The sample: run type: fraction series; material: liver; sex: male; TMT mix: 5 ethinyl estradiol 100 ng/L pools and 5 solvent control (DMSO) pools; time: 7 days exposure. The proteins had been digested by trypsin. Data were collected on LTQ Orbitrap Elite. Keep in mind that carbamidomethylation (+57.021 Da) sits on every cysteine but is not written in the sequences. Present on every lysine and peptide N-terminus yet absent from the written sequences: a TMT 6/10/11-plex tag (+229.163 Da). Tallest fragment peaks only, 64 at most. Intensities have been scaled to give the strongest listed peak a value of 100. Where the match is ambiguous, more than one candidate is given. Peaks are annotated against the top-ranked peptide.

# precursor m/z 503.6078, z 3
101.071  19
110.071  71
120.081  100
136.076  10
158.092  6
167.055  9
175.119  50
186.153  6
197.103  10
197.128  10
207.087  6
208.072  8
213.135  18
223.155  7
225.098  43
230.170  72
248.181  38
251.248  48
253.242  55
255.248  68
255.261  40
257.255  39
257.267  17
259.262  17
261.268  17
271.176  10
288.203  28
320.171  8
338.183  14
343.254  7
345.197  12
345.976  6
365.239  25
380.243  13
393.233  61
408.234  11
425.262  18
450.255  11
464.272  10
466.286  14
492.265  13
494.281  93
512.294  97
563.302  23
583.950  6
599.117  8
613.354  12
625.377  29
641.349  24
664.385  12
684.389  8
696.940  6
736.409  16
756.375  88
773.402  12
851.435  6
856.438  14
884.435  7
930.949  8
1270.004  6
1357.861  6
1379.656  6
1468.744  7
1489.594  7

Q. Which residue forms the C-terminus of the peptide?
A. Residue: arginine (R).

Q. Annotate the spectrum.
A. y1 +R at 175.119, y2 +L at 288.203, y3 +H at 425.262, y3^2+ at 213.135, y4 +S at 512.294, y5 +L at 625.377, b1 +Y at 393.233, b2 +T at 494.281, b3 +F at 641.349, b4 +D at 756.375, b5 +Q at 884.435, y1-NH3 at 158.092, y2-NH3 at 271.176, y3-NH3 at 408.234, y6-NH3 at 736.409, y7-NH3 at 851.435, a1 at 365.239, a2 at 466.286, a3 at 613.354, a5 at 856.438, int SH-CO at 197.103, int SH-H2O at 207.087, int SH at 225.098, int LSH-H2O at 320.171, int LSH at 338.183, immonium Q at 101.071, immonium H at 110.071, immonium F at 120.081, immonium Y at 136.076, cleaved tag at 230.170

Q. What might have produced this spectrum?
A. YTFDQLSHLR (prob. 0.99)

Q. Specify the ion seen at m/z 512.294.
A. m/z 512.294 is due to y4, that is, the last 4 residues (SHLR), charge 1+.

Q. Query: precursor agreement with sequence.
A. +2.0 ppm, based on a calculated m/z of 503.6068.